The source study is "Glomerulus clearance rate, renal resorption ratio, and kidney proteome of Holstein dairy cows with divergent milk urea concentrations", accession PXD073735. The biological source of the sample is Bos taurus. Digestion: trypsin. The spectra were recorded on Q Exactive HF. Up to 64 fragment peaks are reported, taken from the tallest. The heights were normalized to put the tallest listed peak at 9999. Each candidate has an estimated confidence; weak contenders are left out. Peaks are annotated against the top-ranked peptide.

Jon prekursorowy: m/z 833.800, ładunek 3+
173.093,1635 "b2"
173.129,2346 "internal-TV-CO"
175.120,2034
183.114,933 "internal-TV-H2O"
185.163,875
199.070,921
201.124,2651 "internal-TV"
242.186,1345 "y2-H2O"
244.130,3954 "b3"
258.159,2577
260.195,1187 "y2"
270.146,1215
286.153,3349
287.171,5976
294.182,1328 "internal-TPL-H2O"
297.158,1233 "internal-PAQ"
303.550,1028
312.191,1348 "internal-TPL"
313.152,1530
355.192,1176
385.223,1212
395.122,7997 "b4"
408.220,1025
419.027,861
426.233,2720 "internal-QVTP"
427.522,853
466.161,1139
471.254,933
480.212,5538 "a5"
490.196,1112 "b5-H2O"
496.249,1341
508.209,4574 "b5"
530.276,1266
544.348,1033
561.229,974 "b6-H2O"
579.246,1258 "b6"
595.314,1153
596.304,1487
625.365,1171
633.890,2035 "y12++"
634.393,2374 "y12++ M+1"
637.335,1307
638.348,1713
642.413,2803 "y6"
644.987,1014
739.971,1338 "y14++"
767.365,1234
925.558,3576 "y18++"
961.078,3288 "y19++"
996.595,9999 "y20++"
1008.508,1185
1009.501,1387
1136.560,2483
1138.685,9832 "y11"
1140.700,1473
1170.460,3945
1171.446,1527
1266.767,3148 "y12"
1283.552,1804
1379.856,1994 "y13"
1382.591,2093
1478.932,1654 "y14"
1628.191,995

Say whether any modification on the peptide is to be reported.
Yes, specifically trioxidation on C4.

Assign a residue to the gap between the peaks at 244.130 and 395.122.
The spacing comes out at 150.992. That corresponds to cysteine (C) with trioxidation, residue mass 150.994.

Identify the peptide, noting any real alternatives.
TAAC[+47.9847]LAAGNTVVIKPAQVTPLTALK, probability 90%

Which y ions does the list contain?
y2, y6, y11, y12, y13, y14, y18, y19 and y20.

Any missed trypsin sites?
No missed cleavages.